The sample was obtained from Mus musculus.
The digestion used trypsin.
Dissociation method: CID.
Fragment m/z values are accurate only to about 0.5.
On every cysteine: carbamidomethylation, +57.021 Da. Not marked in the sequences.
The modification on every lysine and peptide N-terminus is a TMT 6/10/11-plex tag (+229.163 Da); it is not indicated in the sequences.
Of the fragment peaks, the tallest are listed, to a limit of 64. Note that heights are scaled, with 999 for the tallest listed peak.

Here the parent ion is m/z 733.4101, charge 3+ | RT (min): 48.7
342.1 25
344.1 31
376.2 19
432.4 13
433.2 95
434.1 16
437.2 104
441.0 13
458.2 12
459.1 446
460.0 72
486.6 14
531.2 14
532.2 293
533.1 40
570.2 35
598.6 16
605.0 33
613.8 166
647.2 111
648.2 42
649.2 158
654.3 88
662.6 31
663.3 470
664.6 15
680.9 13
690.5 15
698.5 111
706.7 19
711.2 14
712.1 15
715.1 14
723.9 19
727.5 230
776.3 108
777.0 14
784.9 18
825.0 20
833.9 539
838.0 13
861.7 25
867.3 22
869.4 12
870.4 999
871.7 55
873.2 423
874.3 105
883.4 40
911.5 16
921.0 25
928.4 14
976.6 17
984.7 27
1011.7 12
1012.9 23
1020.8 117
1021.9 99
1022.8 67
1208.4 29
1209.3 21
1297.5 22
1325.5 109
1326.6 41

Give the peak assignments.
y2 433.2, y3 532.2, y4 647.2, y6 873.2, y6++ 437.2, y14++ 870.4, b1 344.1, b2 459.1, b8++ 570.2, b9++ 613.8, b10 1325.5, b10++ 663.3, b13++ 833.9, b14++ 883.4, b10-H2O++ 654.3, y5 or b12++ 776.3, y2 iso1 434.1, b2 iso1 460.0, y3 iso1 533.1, y4 iso1 648.2, y6 iso1 874.3, b10 iso1 1326.6

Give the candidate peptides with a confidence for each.
NDIRPLSNSVPEDVGK [99%]

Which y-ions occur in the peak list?
y2, y3, y4, y6 and y14.

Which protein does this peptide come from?
Small glutamine-rich tetratricopeptide repeat-containing protein beta (Sgtb, Q8VD33), residues 69 to 84.